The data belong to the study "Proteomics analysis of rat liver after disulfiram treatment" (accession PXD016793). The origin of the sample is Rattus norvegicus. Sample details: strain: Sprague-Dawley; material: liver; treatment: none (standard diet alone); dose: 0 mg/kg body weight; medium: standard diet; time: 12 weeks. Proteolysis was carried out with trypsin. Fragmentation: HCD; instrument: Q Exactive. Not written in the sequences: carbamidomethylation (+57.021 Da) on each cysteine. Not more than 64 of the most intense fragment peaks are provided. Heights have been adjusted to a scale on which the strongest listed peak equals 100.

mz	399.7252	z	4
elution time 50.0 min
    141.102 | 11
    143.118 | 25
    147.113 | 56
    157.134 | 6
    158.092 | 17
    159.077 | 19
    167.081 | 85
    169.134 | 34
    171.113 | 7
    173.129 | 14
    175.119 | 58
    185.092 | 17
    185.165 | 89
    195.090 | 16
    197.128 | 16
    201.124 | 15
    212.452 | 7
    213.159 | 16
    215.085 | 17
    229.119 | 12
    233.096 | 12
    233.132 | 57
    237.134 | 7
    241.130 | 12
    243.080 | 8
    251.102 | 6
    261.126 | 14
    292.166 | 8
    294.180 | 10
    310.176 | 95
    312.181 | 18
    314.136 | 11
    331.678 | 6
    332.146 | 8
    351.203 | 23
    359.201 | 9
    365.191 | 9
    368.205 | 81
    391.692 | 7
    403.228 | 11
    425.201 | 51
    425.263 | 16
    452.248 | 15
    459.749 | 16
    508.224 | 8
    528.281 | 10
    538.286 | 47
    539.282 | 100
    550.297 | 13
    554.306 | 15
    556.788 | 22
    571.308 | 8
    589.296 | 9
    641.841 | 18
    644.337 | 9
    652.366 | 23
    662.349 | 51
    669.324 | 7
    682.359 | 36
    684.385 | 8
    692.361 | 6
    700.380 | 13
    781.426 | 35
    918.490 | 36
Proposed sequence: LVTGIGHHVQELHR
How sure: almost certain
Formula: C70H114N24O19
Calculated monoisotopic mass: 1594.8692 Da
Intensity explained: 28%
Backbone bonds with an ion: 11 of 13
Neutral mass: 1594.872 Da
Order taken from the database: L1-V2, G4-I5
Matched peaks:
y1-NH3 158.092
y1 175.119
a2 185.165
b2 213.159
y2 312.181
int. GHH 332.146
int. HVQ 365.191
y3 425.263
y7++ 459.749
y8++ 528.281
y4 554.306
y9++ 556.788
y11++ 641.841
y5 682.359
y12++ 692.361
y6 781.426
y7 918.490